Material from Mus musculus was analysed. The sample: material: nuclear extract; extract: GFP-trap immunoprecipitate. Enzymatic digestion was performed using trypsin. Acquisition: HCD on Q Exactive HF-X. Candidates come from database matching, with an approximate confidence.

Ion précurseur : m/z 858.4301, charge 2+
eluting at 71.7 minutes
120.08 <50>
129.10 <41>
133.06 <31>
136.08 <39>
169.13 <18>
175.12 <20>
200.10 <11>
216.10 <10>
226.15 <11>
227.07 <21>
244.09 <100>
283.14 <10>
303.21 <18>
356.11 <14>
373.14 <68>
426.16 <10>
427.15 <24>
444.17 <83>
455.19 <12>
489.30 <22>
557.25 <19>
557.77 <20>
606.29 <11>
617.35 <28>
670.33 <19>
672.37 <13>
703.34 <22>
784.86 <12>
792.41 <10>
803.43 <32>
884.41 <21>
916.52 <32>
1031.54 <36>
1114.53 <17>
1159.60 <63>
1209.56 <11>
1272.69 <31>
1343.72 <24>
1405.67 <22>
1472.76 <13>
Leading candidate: DQEAIQDLWQWRK
Chance of being right: 0.99
Runners-up: none in contention
Formula: C77H114N22O23 | Theoretical neutral mass: 1714.8427 Da | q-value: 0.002 | From protein: Nucleophosmin (Npm1, Q61937) | Organism: Mus musculus | Observed mass: 1714.846 Da | Peptide ends: one end was not made by the enzyme | Order not shown by the fragments: D1-Q2, R12-K13
Peaks accounted for: y1-H2O+ (129.10), a2+ (216.10), b2-NH3+ (227.07), b2+ (244.09), y2+ (303.21), b3-NH3+ (356.11), b3+ (373.14), b4-H2O+ (426.16), b4-NH3+ (427.15), b4+ (444.17), y3+ (489.30), b5+ (557.25), y4+ (617.35), y10++ (672.37), y12-NH3++ (792.41), y5+ (803.43), y6+ (916.52), y7+ (1031.54), y8+ (1159.60), b10-H2O+ (1209.56), y9+ (1272.69), y10+ (1343.72), y11+ (1472.76)